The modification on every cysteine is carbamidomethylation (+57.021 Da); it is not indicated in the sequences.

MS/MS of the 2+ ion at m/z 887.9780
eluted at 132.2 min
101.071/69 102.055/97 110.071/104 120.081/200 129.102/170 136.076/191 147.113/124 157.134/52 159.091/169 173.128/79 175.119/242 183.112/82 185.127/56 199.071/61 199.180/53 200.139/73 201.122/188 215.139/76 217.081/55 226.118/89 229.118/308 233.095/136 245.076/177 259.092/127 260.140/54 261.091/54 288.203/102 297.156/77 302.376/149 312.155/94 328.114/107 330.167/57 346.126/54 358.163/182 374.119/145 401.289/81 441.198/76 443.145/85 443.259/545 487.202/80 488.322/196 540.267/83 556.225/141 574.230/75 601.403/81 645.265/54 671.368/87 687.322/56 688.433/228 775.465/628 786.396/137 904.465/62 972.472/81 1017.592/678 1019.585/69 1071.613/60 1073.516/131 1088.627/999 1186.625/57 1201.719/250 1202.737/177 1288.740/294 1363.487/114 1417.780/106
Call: LDEESLAELSSLSILR, probability 99%
Mods: none
Molecular formula: C76H131N19O29
Calculated mass: 1773.9360 Da
Precursor error: +3.1 ppm
Cleavages seen: 13 of 15
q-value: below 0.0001
From protein: Leucine-rich repeats and immunoglobulin-like domains protein 1 (Lrig1, P70193)
Species: Mus musculus
Residues whose order the peaks leave open: L1-D2, E8-L9
Marked peaks:
101.071/69 [n/a] 102.055/97 [imm. E] 110.071/104 [n/a] 120.081/200 [n/a] 129.102/170 [n/a] 136.076/191 [n/a] 147.113/124 [n/a] 157.134/52 [internal LA-CO] 159.091/169 [n/a] 173.128/79 [n/a] 175.119/242 [y1] 183.112/82 [n/a] 185.127/56 [internal LA] 199.071/61 [internal ES-H2O] 199.180/53 [n/a] 200.139/73 [n/a] 201.122/188 [a2] 215.139/76 [n/a] 217.081/55 [internal ES] 226.118/89 [n/a] 229.118/308 [b2] 233.095/136 [n/a] 245.076/177 [internal DE] 259.092/127 [internal EE] 260.140/54 [n/a] 261.091/54 [n/a] 288.203/102 [y2] 297.156/77 [n/a] 302.376/149 [n/a] 312.155/94 [n/a] 328.114/107 [internal EES-H2O] 330.167/57 [a3] 346.126/54 [internal EES] 358.163/182 [b3] 374.119/145 [internal DEE] 401.289/81 [y3] 441.198/76 [n/a] 443.145/85 [n/a] 443.259/545 [n/a] 487.202/80 [b4] 488.322/196 [y4] 540.267/83 [n/a] 556.225/141 [b5-H2O] 574.230/75 [b5] 601.403/81 [y5] 645.265/54 [n/a] 671.368/87 [n/a] 687.322/56 [b6] 688.433/228 [y6] 775.465/628 [y7] 786.396/137 [n/a] 904.465/62 [n/a] 972.472/81 [n/a] 1017.592/678 [y9] 1019.585/69 [n/a] 1071.613/60 [y10-NH3] 1073.516/131 [n/a] 1088.627/999 [y10] 1186.625/57 [n/a] 1201.719/250 [y11] 1202.737/177 [y11 isotope] 1288.740/294 [y12] 1363.487/114 [n/a] 1417.780/106 [y13]

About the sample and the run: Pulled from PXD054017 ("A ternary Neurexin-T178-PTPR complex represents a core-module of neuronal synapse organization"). Species in the dataset: Mus musculus and Rattus norvegicus. Experimental condition: material: brain membrane fraction; treatment: none (input membranes); method: Q Exactive HF-X, HCD top25. Proteolysis was carried out with trypsin. Peptide fragmentation: HCD.